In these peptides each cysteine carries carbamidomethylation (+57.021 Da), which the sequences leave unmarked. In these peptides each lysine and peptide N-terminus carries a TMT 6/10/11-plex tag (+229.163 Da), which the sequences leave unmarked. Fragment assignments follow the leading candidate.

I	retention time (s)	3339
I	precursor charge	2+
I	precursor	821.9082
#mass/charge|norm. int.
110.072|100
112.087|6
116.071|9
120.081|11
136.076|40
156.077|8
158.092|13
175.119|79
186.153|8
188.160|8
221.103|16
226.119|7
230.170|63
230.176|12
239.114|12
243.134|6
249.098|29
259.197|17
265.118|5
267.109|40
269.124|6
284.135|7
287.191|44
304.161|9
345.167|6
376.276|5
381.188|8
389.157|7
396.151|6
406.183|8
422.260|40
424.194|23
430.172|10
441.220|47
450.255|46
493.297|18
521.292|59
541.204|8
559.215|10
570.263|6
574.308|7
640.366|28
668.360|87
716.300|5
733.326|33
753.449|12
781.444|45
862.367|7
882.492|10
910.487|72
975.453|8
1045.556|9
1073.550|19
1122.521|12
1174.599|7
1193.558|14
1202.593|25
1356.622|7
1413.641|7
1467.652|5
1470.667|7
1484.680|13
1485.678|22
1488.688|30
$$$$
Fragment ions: 110.072 (immonium H); 112.087 (immonium R-NH3); 120.081 (immonium F); 136.076 (immonium Y); 158.092 (y1-NH3); 175.119 (y1); 230.170 (cleaved tag); 239.114 (int. EH-CO); 243.134 (int. IE); 249.098 (int. EH-H2O); 259.197 (a1); 267.109 (int. EH); 287.191 (b1); 304.161 (y2); 396.151 (int. EHE); 422.260 (a2); 424.194 (y3-NH3); 430.172 (int. YEH); 441.220 (y3); 450.255 (b2); 493.297 (a3); 521.292 (b3); 559.215 (int. EYEH); 570.263 (y4); 640.366 (a4); 668.360 (b4); 716.300 (y5-NH3); 733.326 (y5); 753.449 (a5); 781.444 (b5); 862.367 (y6); 882.492 (a6); 910.487 (b6); 975.453 (y7); 1045.556 (a7); 1073.550 (b7); 1122.521 (y8); 1174.599 (a8); 1193.558 (y9); 1202.593 (b8); 1356.622 (y10)
Interpretation: GYAFIEYEHER
Confidence: 0.99
Next best: none close
Chemical formula: C73[13C]4H108N17[15N]O22
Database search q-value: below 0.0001
Taxon: Homo sapiens

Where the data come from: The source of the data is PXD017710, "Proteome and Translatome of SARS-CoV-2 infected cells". Sample origin: Homo sapiens. Recorded for this sample: run type: fraction series; material: cells; fraction: 2. Protein digestion was performed with trypsin. Instrument and fragmentation method: Q Exactive HF, HCD.